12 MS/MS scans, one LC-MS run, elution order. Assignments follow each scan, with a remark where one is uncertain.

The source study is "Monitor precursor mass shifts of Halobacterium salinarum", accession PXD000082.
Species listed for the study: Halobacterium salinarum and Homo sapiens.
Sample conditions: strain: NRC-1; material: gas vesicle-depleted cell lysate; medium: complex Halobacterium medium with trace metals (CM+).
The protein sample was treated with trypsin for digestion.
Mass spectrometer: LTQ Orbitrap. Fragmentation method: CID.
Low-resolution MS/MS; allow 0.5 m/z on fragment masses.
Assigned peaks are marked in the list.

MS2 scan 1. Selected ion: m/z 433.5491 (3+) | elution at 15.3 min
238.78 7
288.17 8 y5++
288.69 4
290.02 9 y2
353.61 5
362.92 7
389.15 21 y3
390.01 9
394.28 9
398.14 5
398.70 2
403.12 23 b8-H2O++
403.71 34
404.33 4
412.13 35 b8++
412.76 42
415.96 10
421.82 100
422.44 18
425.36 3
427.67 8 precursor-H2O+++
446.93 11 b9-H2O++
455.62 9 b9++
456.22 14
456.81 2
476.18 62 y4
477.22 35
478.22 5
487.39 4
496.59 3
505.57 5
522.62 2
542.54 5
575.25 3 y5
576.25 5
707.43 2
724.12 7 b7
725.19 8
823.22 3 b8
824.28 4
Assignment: EHGIDATVSVDR - moderate
Precursor neutral mass: 1297.625 Da

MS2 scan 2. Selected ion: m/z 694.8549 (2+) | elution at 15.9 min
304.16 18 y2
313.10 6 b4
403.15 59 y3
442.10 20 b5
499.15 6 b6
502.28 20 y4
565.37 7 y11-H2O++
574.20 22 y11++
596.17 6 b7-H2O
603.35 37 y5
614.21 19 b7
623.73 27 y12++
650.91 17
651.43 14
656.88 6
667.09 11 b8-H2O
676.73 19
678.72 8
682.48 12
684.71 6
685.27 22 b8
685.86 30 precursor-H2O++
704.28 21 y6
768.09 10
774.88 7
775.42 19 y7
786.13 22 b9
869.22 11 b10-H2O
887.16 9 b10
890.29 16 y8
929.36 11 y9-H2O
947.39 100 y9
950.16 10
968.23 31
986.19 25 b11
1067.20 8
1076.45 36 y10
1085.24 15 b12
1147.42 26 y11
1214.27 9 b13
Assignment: AAVAEGDATTVVER - very strong
Modified residues: none | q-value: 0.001 | Precursor neutral mass: 1387.695 Da | Specificity: one end was not made by the enzyme | Order taken from the database: none

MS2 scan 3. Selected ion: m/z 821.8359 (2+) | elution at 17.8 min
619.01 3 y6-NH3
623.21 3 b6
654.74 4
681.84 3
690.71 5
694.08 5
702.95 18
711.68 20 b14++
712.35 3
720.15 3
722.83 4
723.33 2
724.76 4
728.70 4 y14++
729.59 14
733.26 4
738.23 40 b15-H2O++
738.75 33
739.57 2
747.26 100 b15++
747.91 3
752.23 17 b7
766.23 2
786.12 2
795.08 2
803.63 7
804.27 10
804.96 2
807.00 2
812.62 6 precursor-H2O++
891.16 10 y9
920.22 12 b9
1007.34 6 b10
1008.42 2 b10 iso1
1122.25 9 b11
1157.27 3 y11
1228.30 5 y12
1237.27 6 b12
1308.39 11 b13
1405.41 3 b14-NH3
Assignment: GELDAHEPASDDANAM - very strong
Modified residues: none | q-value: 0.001 | Precursor neutral mass: 1641.657 Da | Specificity: one end was not made by the enzyme | Order taken from the database: G1-E2, L3-D4, P8-A9

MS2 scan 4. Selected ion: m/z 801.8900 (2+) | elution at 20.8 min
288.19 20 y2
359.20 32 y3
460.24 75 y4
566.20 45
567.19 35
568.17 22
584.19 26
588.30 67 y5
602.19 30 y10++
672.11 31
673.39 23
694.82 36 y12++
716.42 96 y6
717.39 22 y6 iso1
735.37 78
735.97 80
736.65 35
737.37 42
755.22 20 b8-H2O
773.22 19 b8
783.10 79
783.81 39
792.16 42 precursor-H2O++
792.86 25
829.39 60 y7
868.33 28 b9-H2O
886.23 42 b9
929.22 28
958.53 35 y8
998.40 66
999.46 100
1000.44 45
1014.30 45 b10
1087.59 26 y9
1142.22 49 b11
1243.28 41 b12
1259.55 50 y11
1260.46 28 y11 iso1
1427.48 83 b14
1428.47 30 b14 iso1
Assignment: GGVEGDEELQQTAIR as its M+1 isotope - very strong
Modified residues: none | Precursor neutral mass: 1601.765 Da (M+1 peak) | Order taken from the database: G1-V3

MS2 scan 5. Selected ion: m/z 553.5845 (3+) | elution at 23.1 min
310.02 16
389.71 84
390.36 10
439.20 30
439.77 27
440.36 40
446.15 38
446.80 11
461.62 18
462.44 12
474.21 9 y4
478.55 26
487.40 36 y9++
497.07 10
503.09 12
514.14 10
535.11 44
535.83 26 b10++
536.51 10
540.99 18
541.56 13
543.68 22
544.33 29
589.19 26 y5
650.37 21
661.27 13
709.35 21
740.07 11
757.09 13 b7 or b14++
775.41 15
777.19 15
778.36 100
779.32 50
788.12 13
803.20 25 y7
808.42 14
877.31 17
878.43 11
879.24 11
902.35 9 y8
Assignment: EEVDNVAVDVDPDDK - strong
Modified residues: none | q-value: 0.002 | Precursor neutral mass: 1657.732 Da | Order taken from the database: E1-V6, D9-V10, P12-K15

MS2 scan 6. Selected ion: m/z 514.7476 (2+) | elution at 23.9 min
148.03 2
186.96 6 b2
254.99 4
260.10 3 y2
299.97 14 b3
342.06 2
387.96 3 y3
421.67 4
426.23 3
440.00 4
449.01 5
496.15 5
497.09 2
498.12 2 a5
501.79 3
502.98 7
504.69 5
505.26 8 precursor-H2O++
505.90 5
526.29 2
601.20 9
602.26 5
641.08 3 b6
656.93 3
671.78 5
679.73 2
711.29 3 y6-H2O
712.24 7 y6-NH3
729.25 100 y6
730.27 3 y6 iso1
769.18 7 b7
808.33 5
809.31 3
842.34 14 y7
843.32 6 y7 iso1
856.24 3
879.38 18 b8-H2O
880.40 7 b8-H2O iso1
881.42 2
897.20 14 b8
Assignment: DALPEDQQL - very strong
Modified residues: none | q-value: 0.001 | Precursor neutral mass: 1027.481 Da | Specificity: one end was not made by the enzyme | Order taken from the database: D1-A2, P4-D6

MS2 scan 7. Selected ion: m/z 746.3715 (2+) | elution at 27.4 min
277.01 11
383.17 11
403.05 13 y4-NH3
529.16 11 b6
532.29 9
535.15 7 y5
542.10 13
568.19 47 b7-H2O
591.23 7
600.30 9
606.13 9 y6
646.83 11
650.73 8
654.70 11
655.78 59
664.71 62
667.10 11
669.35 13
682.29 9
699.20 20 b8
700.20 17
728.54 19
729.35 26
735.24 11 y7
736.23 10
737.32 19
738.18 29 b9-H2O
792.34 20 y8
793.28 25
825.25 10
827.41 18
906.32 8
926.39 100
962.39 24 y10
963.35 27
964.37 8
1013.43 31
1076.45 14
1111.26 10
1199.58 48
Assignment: GGVAMIGLGEADSDAK as its M+1 isotope - moderate
Precursor neutral mass: 1490.728 Da (M+1 peak)

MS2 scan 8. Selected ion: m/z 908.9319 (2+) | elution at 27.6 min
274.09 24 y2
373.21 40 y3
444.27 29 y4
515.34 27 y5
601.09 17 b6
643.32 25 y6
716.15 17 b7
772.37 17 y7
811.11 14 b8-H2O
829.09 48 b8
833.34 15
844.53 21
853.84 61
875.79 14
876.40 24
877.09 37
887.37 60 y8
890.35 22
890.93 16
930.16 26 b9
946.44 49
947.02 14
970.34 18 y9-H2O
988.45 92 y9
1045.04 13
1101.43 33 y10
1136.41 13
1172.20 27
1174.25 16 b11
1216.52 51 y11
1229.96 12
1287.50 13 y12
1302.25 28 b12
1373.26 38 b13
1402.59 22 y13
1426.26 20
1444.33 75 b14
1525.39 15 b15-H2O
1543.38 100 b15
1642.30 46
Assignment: DDLADADLTDEQAAVVR - very strong
Modified residues: none | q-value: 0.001 | Precursor neutral mass: 1815.849 Da | Specificity: one end was not made by the enzyme | Order taken from the database: D1-A4, V16-R17

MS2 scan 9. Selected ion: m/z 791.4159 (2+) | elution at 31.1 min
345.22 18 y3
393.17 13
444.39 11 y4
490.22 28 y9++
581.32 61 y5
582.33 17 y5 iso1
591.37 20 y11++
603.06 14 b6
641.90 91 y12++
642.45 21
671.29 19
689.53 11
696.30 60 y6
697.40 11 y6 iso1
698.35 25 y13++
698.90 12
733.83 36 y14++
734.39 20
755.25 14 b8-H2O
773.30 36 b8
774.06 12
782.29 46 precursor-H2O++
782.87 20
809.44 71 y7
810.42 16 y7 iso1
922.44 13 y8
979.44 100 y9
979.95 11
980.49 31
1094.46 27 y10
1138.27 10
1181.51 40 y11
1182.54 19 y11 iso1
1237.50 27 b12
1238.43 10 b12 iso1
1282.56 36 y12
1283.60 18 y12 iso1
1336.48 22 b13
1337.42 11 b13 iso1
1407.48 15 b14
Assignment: DAITSDGLLDHVVAR - very strong
Modified residues: none | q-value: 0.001 | Precursor neutral mass: 1580.817 Da | Specificity: one end was not made by the enzyme | Order taken from the database: none

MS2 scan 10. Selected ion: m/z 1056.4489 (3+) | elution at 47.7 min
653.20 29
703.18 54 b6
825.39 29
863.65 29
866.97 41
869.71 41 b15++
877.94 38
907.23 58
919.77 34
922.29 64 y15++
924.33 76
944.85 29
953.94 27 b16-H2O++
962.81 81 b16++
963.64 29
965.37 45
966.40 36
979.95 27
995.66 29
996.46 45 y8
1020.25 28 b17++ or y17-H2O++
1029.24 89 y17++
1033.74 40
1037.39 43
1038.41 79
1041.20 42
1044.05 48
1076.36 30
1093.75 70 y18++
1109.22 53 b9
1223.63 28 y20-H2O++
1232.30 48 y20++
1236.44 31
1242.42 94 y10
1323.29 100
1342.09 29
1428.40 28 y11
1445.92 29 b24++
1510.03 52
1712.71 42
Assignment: PTVEYLNYETLDDQGWDMDDDDLFEK as its M+1 isotope - strong
Modified residues: none | Precursor neutral mass: 3166.325 Da (M+1 peak) | Order taken from the database: P1-L6, N7-Y8, T10-L11, D12-G15, D17-M18, D19-F24, E25-K26

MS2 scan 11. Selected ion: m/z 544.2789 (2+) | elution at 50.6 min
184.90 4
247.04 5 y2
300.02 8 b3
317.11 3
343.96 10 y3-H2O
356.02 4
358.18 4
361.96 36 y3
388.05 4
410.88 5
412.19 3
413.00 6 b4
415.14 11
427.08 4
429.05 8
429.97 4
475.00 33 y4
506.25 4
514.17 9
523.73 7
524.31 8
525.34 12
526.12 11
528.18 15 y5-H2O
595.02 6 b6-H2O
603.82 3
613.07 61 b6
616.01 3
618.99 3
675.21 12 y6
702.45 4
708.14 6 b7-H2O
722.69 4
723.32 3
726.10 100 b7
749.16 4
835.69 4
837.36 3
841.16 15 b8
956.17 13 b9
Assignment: LDALEALDDL - very strong
Modified residues: none | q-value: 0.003 | Precursor neutral mass: 1086.543 Da | Specificity: one end was not made by the enzyme | Order taken from the database: L1-A3, E5-A6

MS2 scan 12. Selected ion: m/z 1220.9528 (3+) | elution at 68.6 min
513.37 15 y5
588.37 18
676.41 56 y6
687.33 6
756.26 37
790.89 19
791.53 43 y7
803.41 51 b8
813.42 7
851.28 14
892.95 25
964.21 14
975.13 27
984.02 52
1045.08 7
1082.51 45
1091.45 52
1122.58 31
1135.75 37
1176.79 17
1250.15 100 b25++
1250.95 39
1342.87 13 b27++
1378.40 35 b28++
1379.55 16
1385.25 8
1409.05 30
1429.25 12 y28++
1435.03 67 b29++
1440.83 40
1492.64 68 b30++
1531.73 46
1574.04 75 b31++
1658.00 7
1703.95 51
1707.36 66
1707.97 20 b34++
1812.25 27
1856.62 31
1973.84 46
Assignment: EVFADAGIPTPESALATSVDEAVEVADALDYPVAVK as its M+1 isotope - weak
Precursor neutral mass: 3659.837 Da (M+1 peak)